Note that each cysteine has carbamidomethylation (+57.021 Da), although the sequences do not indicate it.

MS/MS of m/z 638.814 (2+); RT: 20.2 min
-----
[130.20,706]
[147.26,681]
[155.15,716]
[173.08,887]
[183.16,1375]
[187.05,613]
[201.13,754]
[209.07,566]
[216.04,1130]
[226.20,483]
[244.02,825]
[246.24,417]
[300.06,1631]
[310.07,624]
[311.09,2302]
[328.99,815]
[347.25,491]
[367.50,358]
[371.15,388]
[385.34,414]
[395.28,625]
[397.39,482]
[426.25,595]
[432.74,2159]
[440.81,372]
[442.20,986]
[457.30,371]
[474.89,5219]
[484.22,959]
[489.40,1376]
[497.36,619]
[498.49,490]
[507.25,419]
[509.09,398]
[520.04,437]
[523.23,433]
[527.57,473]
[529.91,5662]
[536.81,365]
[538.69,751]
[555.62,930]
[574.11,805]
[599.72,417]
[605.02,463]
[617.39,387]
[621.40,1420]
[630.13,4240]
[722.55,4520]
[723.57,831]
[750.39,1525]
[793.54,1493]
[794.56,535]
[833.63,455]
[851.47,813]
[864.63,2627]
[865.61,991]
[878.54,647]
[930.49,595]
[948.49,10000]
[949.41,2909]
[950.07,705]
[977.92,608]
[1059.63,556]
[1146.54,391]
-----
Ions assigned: y1 = 147.26, y2 = 246.24, y3 = 347.25, y4 = 507.25, y5 = 621.40, y6 = 750.39, y7 = 851.47, y8 = 948.49, y8++ = 474.89, b2 = 201.13, b4 = 426.25, y1-NH3 = 130.20, y9-H2O++ = 529.91, y10-NH3 = 1146.54, b2-H2O = 183.16, a2 = 173.08, b3-H2O or y5++ = 311.09, p-H2O++ = 630.13, y8 isotope = 949.41
Best hit: ISQPTENCTVK
Chance of being right: 99%
Competing matches: none
Mods: only the fixed ones
Bonds covered: 9 of 10
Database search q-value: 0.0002
Precursor neutral mass: 1275.613 Da
Order not shown by the fragments: I1-S2

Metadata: Organism(s): Methylorubrum extorquens PA1. The sample: strain: PA1; material: bacterial cells. Protein cleavage by trypsin. Spectra were acquired by HCD fragmentation; the instrument was Orbitrap Fusion. Fragment m/z values are accurate only to about 0.5.